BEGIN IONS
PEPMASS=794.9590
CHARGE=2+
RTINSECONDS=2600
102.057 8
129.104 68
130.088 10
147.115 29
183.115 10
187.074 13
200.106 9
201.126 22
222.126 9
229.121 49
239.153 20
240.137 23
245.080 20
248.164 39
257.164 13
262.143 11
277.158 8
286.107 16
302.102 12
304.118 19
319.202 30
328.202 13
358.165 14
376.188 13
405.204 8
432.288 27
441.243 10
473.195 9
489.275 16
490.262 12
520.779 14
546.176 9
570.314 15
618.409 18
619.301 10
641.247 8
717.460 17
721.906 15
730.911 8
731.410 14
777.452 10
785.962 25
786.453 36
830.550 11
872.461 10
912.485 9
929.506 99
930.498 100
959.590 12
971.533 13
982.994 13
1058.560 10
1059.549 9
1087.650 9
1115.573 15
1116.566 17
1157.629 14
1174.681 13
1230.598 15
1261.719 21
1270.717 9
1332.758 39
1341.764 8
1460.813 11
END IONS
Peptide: KQASSQEIVSVLATK (0.99)
Mods: none; Molecular formula: C68H121N19O24; Monoisotopic mass: 1587.8832 Da; Share of listed intensity explained: 50%; Bonds covered: 14 of 14; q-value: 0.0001
Annotated peaks: immonium E (102.057), y1-H2O (129.104), y1-NH3 (130.088), y1 (147.115), b2-H2O (239.153), b2-NH3 (240.137), y2 (248.164), b2 (257.164), y3 (319.202), b3 (328.202), y4 (432.288), b10-H2O^2 (520.779), b11-H2O^2 (570.314), y7 (717.460), b14^2 (721.906), y14^2 (730.911), y14^2 M+1 (731.410), p-H2O^2 (785.962), p-NH3^2 (786.453), y8 (830.550), b8 (872.461), y9 (959.590), b9 (971.533), b10 (1058.560), y10 (1087.650), b11 (1157.629), y11 (1174.681), y12 (1261.719), b12 (1270.717), y13 (1332.758), b13 (1341.764), y14 (1460.813)

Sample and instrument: The sample: material: bacterial cells; medium: meat simulation medium; time: exponential growth phase. Digestion protease: trypsin. Spectra from Q Exactive HF-X, fragmentation method HCD.